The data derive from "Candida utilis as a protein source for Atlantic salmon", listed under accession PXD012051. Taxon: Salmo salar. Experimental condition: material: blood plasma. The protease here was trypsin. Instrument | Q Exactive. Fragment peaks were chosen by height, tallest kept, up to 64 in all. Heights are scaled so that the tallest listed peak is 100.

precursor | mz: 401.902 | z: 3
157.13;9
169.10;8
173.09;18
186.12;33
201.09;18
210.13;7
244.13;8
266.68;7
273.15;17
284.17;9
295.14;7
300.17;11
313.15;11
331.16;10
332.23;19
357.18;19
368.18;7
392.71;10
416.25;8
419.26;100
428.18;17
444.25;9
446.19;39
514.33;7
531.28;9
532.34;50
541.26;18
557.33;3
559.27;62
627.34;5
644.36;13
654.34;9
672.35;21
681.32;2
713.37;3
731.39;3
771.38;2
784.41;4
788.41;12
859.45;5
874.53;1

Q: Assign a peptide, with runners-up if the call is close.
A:
  DSKDLLLSGKK, probability 98%

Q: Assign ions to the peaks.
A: int(GK) = 186.12 | y4²⁺ = 210.13 | int(KD) = 244.13 | y5²⁺ = 266.68 | int(SGK) = 273.15 | b3-H2O = 313.15 | b3 = 331.16 | y3 = 332.23 | y4 = 419.26 | b4-H2O = 428.18 | int(SKDL) = 444.25 | b4 = 446.19 | y5-H2O = 514.33 | a5 = 531.28 | y5 = 532.34 | b5-H2O = 541.26 | b5 = 559.27 | a6 = 644.36 | b6-H2O = 654.34 | b6 = 672.35